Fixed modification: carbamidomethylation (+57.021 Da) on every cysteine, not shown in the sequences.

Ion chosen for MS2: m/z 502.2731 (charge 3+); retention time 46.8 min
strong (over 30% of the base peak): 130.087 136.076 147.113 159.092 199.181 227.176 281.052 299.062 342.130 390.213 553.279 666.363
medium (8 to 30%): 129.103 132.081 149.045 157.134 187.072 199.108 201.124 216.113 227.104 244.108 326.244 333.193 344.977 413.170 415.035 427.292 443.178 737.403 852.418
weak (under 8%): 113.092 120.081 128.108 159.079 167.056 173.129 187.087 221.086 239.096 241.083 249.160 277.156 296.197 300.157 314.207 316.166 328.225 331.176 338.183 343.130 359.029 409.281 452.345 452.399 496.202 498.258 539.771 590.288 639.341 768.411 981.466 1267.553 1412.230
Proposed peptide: IIVTPEDALYGWK
Certainty: 99%
Modifications: none
Monoisotopic mass: 1503.7973 Da
Explained intensity: 75%
From protein: Pantetheine hydrolase VNN2 (VNN2, O95498)
Location: 75-87
Species: Homo sapiens
Precursor neutral mass: 1503.797 Da
Fragment ions: y1-H2O (129.103); y1-NH3 (130.087); Imm-Y (136.076); y1 (147.113); internal DA-CO (159.079); Imm-W (159.092); internal VT-CO (173.129); internal DA (187.072); internal TP (199.108); a2 (199.181); internal VT (201.124); internal GW-CO (216.113); internal PE (227.104); b2 (227.176); internal GW (244.108); internal LY-CO (249.160); internal LY (277.156); internal IVT-H2O (296.197); internal DAL (300.157); internal IVT (314.207); y2-NH3 (316.166); b3 (326.244); y2 (333.193); internal PED (342.130); y3 (390.213); b4-H2O (409.281); internal PEDA (413.170); b4 (427.292); internal TPED (443.178); y9 2+ (539.771); y4 (553.279); y10 2+ (590.288); y5 (666.363); y6 (737.403); b7 (768.411); y7 (852.418); y8 (981.466)

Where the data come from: The biological source of the sample is Homo sapiens. Digestion was done with trypsin. MS2 fragmentation method: HCD.